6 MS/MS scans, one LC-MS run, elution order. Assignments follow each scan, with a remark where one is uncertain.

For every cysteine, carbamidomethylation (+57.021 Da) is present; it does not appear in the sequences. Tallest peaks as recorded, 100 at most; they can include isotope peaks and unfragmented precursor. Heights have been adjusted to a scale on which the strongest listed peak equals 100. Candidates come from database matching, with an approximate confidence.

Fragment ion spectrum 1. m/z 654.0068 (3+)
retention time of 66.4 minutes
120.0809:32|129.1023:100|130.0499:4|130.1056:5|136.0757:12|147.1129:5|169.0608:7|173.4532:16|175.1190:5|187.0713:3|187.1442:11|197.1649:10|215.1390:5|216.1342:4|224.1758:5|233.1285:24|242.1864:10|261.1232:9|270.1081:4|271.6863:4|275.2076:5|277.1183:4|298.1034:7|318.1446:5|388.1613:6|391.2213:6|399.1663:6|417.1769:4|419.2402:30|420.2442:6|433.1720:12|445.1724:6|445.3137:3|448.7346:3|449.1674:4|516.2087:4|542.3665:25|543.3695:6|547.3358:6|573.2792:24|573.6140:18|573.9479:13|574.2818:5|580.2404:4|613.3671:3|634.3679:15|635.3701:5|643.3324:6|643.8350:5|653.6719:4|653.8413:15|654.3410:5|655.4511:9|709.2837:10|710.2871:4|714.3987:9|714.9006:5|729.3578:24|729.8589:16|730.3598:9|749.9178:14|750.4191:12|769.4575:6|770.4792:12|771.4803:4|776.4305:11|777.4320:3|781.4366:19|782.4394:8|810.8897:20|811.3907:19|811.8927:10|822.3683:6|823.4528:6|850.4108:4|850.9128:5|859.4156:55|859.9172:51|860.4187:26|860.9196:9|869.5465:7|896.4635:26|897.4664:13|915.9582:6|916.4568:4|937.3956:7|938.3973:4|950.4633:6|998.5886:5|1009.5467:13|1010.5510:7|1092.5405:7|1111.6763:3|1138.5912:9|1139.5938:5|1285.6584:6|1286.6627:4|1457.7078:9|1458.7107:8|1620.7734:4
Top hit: KLPYGDFEIDFSKPFR as its M+1 isotope
Match confidence: 99%
Could also be: nothing close
Theoretical neutral mass: 1957.9938 Da; Matched intensity: 63%; Bonds covered: 13 of 15
Peak labels: y14++ (859.42); y14++ iso1 (859.92); imm(F) (120.08); y3 (419.24); y14++ iso2 (860.42); y7 (896.46); int. PY-CO (233.13); y14+++ (573.28); y12++ (729.36); y13++ (810.89); y6 (781.44); y13++ iso1 (811.39); y14+++ iso1 (573.61); y12++ iso1 (729.86); y5 (634.37); y14+++ iso2 (573.95); y8 (1009.55); y7 iso1 (897.47); imm(Y) (136.08); int. PYGD (433.17); y13++ iso2 (811.89); b2 (242.19); int. PYGDFE (709.28); y9 (1138.59); y14++ iso3 (860.92); int. PY (261.12); y12 (1457.71); y12++ iso2 (730.36); y12 iso1 (1458.71); y6 iso1 (782.44); y8 iso1 (1010.55); b8 (950.46); y10++ (643.33); y3 iso1 (420.24); y6++ (391.22); y4 (547.34); y10 (1285.66); y15++ (915.96); y5 iso1 (635.37); y14+++ iso3 (574.28); y1 (175.12); y9 iso1 (1139.59); int. PYG (318.14); y10++ iso1 (643.84); y14-H2O++ iso1 (850.91); b2-H2O (224.18); int. FE (277.12); y10 iso1 (1286.66); int. GDFE (449.17); int. PYGDF (580.24); y14-H2O++ (850.41); y13 (1620.77); precursor+++ (653.67); int. PYGDFE iso1 (710.29); int. SK (216.13); y15++ iso1 (916.46); y7++ (448.73)

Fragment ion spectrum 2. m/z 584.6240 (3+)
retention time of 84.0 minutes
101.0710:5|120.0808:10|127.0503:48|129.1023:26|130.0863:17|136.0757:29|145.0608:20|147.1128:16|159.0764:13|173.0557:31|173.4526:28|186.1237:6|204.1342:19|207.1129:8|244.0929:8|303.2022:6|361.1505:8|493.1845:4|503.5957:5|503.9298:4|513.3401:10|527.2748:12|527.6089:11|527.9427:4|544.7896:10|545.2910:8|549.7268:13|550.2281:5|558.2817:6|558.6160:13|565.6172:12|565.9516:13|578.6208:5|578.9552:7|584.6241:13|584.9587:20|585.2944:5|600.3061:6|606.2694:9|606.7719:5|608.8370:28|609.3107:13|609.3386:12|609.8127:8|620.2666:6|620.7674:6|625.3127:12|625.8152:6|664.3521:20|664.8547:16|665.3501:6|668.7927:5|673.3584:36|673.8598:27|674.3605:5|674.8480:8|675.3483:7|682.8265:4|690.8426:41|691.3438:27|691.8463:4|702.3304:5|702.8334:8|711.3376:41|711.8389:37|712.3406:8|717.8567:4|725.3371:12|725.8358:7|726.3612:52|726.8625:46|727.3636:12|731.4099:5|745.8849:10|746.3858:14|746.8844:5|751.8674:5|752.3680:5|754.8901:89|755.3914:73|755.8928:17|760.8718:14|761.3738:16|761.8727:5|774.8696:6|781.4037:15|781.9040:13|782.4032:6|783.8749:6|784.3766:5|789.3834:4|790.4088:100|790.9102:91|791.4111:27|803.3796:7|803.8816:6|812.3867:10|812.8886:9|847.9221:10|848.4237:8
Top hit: no reliable match

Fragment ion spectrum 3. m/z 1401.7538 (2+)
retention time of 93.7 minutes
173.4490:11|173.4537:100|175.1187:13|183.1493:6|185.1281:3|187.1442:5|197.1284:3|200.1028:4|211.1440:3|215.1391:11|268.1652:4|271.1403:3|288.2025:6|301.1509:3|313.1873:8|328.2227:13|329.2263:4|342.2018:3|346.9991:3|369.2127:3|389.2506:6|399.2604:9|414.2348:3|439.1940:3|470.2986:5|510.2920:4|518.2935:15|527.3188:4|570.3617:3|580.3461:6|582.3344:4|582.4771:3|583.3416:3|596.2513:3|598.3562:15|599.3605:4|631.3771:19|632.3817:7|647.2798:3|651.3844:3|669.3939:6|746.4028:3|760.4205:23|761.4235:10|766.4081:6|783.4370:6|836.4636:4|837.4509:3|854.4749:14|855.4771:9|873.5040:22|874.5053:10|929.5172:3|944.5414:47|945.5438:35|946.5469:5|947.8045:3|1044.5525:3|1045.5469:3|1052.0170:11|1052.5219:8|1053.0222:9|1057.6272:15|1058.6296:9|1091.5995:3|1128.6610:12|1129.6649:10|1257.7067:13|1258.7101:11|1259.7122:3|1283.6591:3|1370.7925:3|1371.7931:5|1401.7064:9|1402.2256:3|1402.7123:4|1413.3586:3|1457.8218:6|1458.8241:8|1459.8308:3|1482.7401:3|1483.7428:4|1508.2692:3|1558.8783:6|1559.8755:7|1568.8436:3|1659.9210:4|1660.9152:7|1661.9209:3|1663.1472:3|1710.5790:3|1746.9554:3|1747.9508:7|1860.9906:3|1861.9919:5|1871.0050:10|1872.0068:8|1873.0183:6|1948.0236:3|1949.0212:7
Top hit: TLLAQAANASNSTTSLEAIALELETIR as its M+1 isotope
Match confidence: 99%
Could also be: nothing close
Theoretical neutral mass: 2800.4818 Da; Matched intensity: 66%; Bonds covered: 25 of 26
Peak labels: y8 (944.54); y8 iso1 (945.54); y6 (760.42); y7 (873.50); y5 (631.38); b6 (598.36); y4 (518.29); y9 (1057.63); b9 (854.47); b3 (328.22); y11 (1257.71); y1 (175.12); y10 (1128.66); b2 (215.14); y11 iso1 (1258.71); y7 iso1 (874.51); y6 iso1 (761.42); y10 iso1 (1129.66); b9 iso1 (855.48); y9 iso1 (1058.63); b4 (399.26); y13 iso1 (1458.82); int. LAQ (313.19); y14 iso1 (1559.88); y18 iso1 (1949.02); y15 iso1 (1660.92); y5 iso1 (632.38); y16 iso1 (1747.95); b8 (783.44); b7 (669.39); y3 (389.25); y13 (1457.82); b8-NH3 (766.41); b6-H2O (580.35); y14 (1558.88); y2 (288.20); y17 iso1 (1861.99); y8 iso2 (946.55); a2 (187.14); y12 iso1 (1371.79); b5 (527.32); b9-H2O (836.46); int. AQ (200.10); b3 iso1 (329.23); b5-NH3 (510.29); y15 (1659.92); b6 iso1 (599.36); b7-H2O (651.38); y13 iso2 (1459.83); y17 (1860.99); b2-H2O (197.13); b9-NH3 (837.45); y16 (1746.96); y15 iso2 (1661.92); int. AQA (271.14); a6 (570.36); y11 iso2 (1259.71); y18 (1948.02); y12 (1370.79); int. LA (185.13)

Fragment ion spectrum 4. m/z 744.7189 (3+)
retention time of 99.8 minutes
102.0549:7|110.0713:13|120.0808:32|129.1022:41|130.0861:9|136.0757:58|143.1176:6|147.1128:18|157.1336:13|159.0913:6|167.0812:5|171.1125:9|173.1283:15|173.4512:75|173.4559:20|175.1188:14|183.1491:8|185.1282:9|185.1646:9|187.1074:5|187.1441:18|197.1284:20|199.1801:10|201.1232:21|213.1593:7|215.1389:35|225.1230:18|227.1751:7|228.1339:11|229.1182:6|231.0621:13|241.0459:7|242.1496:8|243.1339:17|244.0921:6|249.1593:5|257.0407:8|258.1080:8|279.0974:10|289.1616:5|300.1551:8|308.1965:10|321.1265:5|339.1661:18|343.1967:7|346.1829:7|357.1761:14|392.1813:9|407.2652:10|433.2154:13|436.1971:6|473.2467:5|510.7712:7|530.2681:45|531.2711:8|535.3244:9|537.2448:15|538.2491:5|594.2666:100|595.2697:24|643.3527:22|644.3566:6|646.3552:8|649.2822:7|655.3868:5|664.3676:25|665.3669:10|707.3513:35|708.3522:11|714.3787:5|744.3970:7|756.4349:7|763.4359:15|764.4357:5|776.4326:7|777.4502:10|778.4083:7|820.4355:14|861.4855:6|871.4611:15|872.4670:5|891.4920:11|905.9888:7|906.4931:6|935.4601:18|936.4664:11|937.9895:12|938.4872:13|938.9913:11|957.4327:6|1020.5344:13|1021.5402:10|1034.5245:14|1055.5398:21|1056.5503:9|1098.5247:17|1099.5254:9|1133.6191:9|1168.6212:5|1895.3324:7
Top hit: EINPPLVQELYDLLGTM(ox)NR as its M+1 isotope
Match confidence: 99%
Could also be: nothing close
Theoretical neutral mass: 2230.1304 Da; Matched intensity: 56%; Bonds covered: 15 of 18
Peak labels: y5 (594.27); imm(Y) (136.08); y5-CH4SO (530.27); a2 (215.14); y6 (707.35); b6 (664.37); y5 iso1 (595.27); y6-CH4SO (643.35); b3-H2O (339.17); b2-H2O (225.12); y8 (935.46); b2 (243.13); y9 (1098.52); b7 (763.44); y4 (537.24); y8-CH4SO (871.46); y7 (820.44); b3 (357.18); y9-CH4SO (1034.52); y1 (175.12); b9 (1020.53); y16++ iso1 (938.49); y16++ (937.99); y16++ iso2 (938.99); y6 iso1 (708.35); b8 (891.49); y8 iso1 (936.47); b9 iso1 (1021.54); int. PPL (308.20); b6 iso1 (665.37); int. PPLV (407.27); int. LYD (392.18); int. PPLVQ (535.32); b10 (1133.62); y9 iso1 (1099.53); b6-H2O (646.36); y5-CH4SO iso1 (531.27); y16-CH4SO++ (905.99); a1 (102.05); y7-CH4SO (756.43); y16-CH4SO++ iso1 (906.49); y6-CH4SO iso1 (644.36); y3 (436.20); y4-CH4SO (473.25); y2 (289.16); y8-CH4SO iso1 (872.47); y4 iso1 (538.25); b7 iso1 (764.44)

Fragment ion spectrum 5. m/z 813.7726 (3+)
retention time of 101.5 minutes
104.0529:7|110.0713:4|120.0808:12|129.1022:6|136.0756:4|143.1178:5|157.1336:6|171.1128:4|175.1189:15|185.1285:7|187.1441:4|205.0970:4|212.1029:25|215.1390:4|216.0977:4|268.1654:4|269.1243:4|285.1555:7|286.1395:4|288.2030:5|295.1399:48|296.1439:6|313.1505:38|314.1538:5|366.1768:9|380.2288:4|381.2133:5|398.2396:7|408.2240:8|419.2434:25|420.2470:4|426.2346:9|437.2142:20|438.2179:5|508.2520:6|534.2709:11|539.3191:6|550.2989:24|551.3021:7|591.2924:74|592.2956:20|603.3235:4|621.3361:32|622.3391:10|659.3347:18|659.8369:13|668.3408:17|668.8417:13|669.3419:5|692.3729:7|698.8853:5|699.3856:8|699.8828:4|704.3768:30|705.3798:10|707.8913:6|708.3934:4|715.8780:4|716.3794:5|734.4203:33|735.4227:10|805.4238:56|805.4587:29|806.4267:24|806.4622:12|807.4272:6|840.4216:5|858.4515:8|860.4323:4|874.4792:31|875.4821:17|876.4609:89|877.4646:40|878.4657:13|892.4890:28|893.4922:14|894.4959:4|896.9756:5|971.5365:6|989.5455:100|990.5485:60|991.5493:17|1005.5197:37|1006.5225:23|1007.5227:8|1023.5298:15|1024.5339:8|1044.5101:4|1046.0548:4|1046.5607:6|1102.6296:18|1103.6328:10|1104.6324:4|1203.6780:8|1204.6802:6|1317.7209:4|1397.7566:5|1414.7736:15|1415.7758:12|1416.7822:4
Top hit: IDHAIALASMPNTILATLGDMIR as its M+2 isotope
Match confidence: 99%
Could also be: nothing close
Theoretical neutral mass: 2436.2869 Da; Matched intensity: 93%; Bonds covered: 20 of 22
Peak labels: y9 (989.55); y8 (876.46); y5 (591.29); y9 iso1 (990.55); y7 (805.42); int. PNT-H2O (295.14); y8 iso1 (877.46); int. PNT (313.15); b10-H2O (1005.52); b7 (734.42); b6 (621.34); b9-H2O (874.48); y6 (704.38); b8 (805.46); b9 (892.49); int. PN (212.10); y3 (419.24); y7 iso1 (806.43); b5 (550.30); b10-H2O iso1 (1006.52); b4 (437.21); y5 iso1 (592.30); y10 (1102.63); b13-H2O++ (659.33); y9 iso2 (991.55); b13++ (668.34); b9-H2O iso1 (875.48); y1 (175.12); b10 (1023.53); y13 (1414.77); b9 iso1 (893.49); b13-H2O++ iso1 (659.84); b13++ iso1 (668.84); y8 iso2 (878.47); b8 iso1 (806.46); y13 iso1 (1415.78); y4 (534.27); b7 iso1 (735.42); y6 iso1 (705.38); b6 iso1 (622.34); y10 iso1 (1103.63); int. PNTI (426.23); b3 (366.18); y13-H2O++ iso1 (699.39); y11 (1203.68); b10-H2O iso2 (1007.52); b10 iso1 (1024.53); y8-H2O (858.45); imm(M) (104.05); int. AI (185.13); b5 iso1 (551.30); int. PNTIL (539.32); y11 iso1 (1204.68); int. AI-CO (157.13); y9-H2O (971.54); y7 iso2 (807.43); y13++ (707.89); int. PNT-H2O iso1 (296.14); int. PNT iso1 (314.15); b14-H2O++ iso1 (716.38); y13-H2O++ (698.89); int. LG-CO (143.12); y13-NH3 (1397.76); b4 iso1 (438.22); y2 (288.20); b13++ iso2 (669.34); int. TI-CO (187.14); int. LG (171.11); y13++ iso1 (708.39); b14-H2O++ (715.88); imm(H) (110.07); y3 iso1 (420.25); int. LGD (286.14); y10 iso2 (1104.63); int. TI (215.14); y12 (1317.72); b9 iso2 (894.50); y13-H2O++ iso2 (699.88); int. NT (216.10); b6-H2O (603.32); y13 iso2 (1416.78)

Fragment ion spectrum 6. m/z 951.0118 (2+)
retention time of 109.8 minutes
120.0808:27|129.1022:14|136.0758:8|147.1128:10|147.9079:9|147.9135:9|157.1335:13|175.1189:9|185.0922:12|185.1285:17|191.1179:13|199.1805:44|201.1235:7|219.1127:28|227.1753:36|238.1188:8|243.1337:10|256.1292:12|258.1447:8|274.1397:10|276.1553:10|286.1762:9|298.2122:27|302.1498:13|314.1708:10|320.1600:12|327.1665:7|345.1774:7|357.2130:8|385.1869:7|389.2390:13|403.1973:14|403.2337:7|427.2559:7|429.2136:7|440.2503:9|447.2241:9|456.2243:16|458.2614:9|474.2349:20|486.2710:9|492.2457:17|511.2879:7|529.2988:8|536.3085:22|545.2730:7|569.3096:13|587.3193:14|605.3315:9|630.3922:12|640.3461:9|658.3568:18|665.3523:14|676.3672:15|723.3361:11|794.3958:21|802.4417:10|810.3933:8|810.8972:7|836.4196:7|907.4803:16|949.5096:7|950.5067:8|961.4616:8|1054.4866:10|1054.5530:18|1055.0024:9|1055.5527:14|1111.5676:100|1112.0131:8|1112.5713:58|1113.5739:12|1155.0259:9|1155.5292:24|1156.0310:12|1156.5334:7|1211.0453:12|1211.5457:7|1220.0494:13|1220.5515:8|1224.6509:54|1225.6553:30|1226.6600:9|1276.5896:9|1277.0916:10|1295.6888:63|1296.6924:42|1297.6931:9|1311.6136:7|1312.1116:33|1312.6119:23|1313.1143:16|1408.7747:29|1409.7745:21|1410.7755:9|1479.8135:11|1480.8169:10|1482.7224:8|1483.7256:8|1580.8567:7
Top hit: FATTALALGFIEEFLEK as its M+1 isotope
Match confidence: 99%
Could also be: nothing close
Theoretical neutral mass: 1899.0030 Da; Matched intensity: 62%; Bonds covered: 15 of 16
Peak labels: y9 (1111.57); y11 (1295.69); y9 iso1 (1112.57); y10 (1224.65); y11 iso1 (1296.69); y10 iso1 (1225.66); y12 (1408.77); b2 (219.11); int. LAL (298.21); imm(F) (120.08); y4 (536.31); y12 iso1 (1409.77); y6 (794.40); b5-H2O (474.23); y8 (1054.55); b7-H2O (658.36); int. AL (185.13); b5 (492.25); y7 (907.48); b7 (676.37); y8 iso1 (1055.55); b6-H2O (587.32); y1-H2O (129.10); y5 (665.35); b4-H2O (403.20); a2 (191.12); y3 (389.24); b3-H2O (302.15); int. AL-CO (157.13); b3 (320.16); y9 iso2 (1113.57); int. ATT-H2O (256.13); y13 (1479.81); y13 iso1 (1480.82); int. ATT (274.14); int. IE (243.13); y1 (147.11); y2 (276.16); int. TAL (286.18); int. GFIE (447.22); y11 iso2 (1297.69); y10 iso2 (1226.66); y12 iso2 (1410.78); b6 (605.33); y2-H2O (258.14); int. TALA (357.21); precursor++ (950.51); int. ATTA (345.18); y14 (1580.86)

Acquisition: Species in the dataset: Sulfurospirillum multivorans and Sulfurospirillum cavolei NBRC 109482. Recorded for this sample: material: cells; extract: crude extract, short SDS gel cleanup. Proteolysis: trypsin. Fragmentation was carried out by HCD, with Orbitrap Fusion as the instrument.